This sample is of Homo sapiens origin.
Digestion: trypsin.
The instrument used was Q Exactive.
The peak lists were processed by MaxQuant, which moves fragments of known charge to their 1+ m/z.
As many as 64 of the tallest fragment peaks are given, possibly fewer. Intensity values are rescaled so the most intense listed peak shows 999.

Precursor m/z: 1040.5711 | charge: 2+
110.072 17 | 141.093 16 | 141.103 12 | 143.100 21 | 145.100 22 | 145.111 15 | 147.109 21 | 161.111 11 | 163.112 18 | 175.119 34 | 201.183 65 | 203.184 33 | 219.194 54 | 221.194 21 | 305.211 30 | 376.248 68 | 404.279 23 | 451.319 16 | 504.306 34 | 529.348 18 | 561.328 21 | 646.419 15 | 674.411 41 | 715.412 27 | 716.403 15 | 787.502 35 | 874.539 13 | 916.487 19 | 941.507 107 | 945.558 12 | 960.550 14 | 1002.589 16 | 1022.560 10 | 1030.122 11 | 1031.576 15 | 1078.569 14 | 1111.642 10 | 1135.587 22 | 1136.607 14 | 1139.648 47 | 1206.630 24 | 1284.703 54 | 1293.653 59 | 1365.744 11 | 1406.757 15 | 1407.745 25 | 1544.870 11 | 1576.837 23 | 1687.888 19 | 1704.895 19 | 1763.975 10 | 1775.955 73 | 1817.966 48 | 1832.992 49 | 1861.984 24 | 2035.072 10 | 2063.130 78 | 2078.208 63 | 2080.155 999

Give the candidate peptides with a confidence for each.
[iTRAQ8plex]-AQGLLSAGHPEGEQIIR, 0.99

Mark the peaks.
110.072 (imm H), 175.119 (y1), 305.211 (whole tag), 376.248 (b1), 504.306 (b2), 529.348 (y4), 561.328 (b3), 646.419 (a4), 674.411 (b4), 715.412 (y6), 787.502 (b5), 874.539 (b6), 941.507 (y8), 945.558 (b7), 1002.589 (b8), 1031.576 (parent-H2O^2), 1078.569 (y9), 1135.587 (y10), 1139.648 (b9), 1206.630 (y11), 1293.653 (y12), 1365.744 (b11), 1406.757 (y13), 1576.837 (y15), 1687.888 (y16-NH3), 1704.895 (y16), 1775.955 (b15-NH3), 2080.155 (parent)